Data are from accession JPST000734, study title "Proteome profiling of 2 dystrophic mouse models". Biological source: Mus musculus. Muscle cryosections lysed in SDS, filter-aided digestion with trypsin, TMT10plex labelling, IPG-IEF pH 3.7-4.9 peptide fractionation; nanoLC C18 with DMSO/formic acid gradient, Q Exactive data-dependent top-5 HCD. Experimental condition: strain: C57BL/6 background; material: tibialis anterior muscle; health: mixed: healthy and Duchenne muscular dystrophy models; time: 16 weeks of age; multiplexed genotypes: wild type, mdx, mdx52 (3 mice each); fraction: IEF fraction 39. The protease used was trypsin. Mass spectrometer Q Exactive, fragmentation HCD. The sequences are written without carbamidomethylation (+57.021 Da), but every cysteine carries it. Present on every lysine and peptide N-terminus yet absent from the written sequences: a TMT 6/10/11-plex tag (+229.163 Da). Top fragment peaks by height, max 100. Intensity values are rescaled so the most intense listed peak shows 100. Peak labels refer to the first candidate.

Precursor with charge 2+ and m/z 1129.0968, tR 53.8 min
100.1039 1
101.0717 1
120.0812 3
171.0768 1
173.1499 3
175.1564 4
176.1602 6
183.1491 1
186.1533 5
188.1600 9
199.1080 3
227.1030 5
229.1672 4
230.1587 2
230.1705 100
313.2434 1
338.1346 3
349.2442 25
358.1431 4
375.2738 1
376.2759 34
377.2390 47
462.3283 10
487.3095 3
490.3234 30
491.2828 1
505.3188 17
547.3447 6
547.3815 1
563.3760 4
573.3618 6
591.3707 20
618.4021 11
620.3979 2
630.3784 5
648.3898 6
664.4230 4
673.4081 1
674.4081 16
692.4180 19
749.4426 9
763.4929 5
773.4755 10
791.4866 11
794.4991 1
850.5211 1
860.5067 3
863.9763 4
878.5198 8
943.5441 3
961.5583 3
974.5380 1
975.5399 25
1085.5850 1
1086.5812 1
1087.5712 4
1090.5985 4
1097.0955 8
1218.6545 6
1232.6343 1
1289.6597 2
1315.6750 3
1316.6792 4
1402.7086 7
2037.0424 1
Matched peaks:
y(1)	376.2759
y(2)	505.3188
y(3)	618.4021
y(4)	749.4426
y(6)	975.5399
y(8)	1232.6343
b(1)	377.2390
b(2)	490.3234
b(3)	591.3707
b(4)	692.4180
b(5)	791.4866
b(6)	878.5198
y(2)-H2O	487.3095
y(7)-H2O	1085.5850
y(9)-CH4SO	1315.6750
y(10)-CH4SO	1402.7086
b(3)-H2O	573.3618
b(4)-H2O	674.4081
b(5)-H2O	773.4755
b(6)-H2O	860.5067
b(7)-CH4SO	961.5583
b(8)-CH4SO	1090.5985
b(9)-CH4SO	1218.6545
a(1)	349.2442
a(2)	462.3283
a(3)	563.3760
a(4)	664.4230
a(5)	763.4929
a(6)	850.5211
prec-CH4SO²⁺	1097.0955
internal PE-CO	199.1080
internal PE	227.1030
internal PEM	358.1431
Imm-Q	101.0717
Imm-F	120.0812
cleaved tag	230.1705
y(7)-H2O 13C	1086.5812
y(9)-CH4SO 13C	1316.6792
First choice: FLTTVSM[+15.9949]EQPEMLEK
Match confidence: 99%
Mods: oxidation on M7
Elemental formula: C94[13C]8H167N19[15N]2O31S2
Calculated monoisotopic mass: 2256.1787 Da
Precursor error: +0.1 ppm
Explained intensity: 86%
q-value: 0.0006
From protein: Glutathione S-transferase kappa 1 (Gstk1, Q9DCM2)
Location: 102-116
Species: Mus musculus
Order not fixed by the main ion series: E8-Q9, P10-E11